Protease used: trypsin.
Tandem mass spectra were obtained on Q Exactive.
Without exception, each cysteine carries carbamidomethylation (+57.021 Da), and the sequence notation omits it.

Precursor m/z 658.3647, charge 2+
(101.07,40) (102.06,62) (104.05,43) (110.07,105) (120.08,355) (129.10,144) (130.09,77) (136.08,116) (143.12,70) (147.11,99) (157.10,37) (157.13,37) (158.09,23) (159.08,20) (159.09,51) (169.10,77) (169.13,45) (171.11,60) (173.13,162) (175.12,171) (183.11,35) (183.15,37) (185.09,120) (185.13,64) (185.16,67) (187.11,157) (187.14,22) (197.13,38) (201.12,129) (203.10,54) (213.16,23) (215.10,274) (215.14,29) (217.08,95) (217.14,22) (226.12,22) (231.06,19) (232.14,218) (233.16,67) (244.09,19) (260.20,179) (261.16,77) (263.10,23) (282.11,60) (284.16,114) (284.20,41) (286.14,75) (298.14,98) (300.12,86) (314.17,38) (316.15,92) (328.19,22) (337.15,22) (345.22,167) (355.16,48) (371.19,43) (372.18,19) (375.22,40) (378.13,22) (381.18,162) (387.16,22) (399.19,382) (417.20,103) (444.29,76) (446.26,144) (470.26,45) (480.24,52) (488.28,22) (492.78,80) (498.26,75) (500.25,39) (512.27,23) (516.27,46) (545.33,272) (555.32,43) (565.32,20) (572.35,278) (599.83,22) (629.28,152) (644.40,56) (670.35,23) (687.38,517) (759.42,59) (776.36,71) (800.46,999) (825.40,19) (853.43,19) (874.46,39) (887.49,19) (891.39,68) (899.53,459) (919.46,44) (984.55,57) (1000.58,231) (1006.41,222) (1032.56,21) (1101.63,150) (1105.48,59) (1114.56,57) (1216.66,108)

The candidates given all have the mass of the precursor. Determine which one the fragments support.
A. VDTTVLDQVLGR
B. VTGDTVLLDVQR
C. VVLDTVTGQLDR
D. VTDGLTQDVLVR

VDTTVLDQVLGR (A). Per candidate, the matched b and y ions number 15 for A, 3 for B, 2 for C and 5 for D.

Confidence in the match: confident, 99%
Ion assignments: {"y7": 800.46, "y6": 687.38, "y8": 899.53, "b4-H2O": 399.19, "y5": 572.35, "b2": 215.10, "y9": 1000.58, "y2": 232.14, "y1": 175.12, "y3": 345.22, "internal TV-CO": 173.13, "a2": 187.11, "y10": 1101.63, "internal TV": 201.12, "internal TT-H2O": 185.09, "y11": 1216.66, "b4": 417.20, "b3-H2O": 298.14, "internal DT": 217.08, "b3": 316.15, "y4": 444.29, "b5-H2O": 498.26, "internal LG-CO": 143.12, "internal VL-CO": 185.16, "internal LG": 171.11, "internal TT": 203.10, "b5": 516.27, "y5-NH3": 555.32, "Imm-Q": 101.07, "internal TV-H2O": 183.11, "y6-NH3": 670.35, "y1-NH3": 158.09, "internal VL": 213.16, "y11-H2O^2": 599.83, "internal DQ": 244.09}